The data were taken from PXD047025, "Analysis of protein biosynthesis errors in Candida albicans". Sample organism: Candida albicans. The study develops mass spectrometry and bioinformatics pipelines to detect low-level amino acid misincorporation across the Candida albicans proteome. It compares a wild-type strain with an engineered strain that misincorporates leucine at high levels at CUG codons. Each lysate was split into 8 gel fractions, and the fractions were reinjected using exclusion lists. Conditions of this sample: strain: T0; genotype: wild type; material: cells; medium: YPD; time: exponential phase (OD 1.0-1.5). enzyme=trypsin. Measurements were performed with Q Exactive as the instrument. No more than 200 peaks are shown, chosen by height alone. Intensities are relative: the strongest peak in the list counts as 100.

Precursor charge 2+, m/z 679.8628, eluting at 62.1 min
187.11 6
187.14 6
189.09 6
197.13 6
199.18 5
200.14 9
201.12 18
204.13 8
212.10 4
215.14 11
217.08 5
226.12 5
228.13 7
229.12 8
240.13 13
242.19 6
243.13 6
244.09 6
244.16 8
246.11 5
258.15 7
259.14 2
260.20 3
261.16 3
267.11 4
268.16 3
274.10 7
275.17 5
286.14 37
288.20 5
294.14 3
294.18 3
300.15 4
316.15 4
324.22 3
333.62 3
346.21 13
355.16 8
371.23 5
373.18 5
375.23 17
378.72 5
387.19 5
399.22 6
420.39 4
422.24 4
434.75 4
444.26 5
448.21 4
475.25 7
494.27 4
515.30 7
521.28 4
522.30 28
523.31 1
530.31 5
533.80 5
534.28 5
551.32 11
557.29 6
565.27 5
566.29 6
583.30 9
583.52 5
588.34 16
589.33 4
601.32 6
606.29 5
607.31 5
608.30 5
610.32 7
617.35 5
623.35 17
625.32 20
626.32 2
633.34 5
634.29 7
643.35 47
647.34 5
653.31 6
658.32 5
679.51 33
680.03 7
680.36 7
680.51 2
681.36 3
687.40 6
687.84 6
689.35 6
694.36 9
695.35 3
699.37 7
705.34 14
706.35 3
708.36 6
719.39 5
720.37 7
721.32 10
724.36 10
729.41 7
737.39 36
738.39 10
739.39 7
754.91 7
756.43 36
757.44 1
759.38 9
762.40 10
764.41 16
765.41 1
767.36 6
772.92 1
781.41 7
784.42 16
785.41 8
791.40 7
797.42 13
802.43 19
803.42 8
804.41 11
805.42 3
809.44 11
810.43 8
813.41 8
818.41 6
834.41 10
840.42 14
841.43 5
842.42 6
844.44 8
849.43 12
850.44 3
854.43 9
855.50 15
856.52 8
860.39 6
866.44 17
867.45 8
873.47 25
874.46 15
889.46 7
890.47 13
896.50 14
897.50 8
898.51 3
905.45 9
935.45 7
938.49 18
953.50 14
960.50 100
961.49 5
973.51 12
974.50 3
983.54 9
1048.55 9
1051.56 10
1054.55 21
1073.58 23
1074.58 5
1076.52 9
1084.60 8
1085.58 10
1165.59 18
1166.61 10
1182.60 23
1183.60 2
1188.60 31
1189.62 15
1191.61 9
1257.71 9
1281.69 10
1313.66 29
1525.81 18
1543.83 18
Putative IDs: no peptide assigned
Neutral mass: 1357.711 Da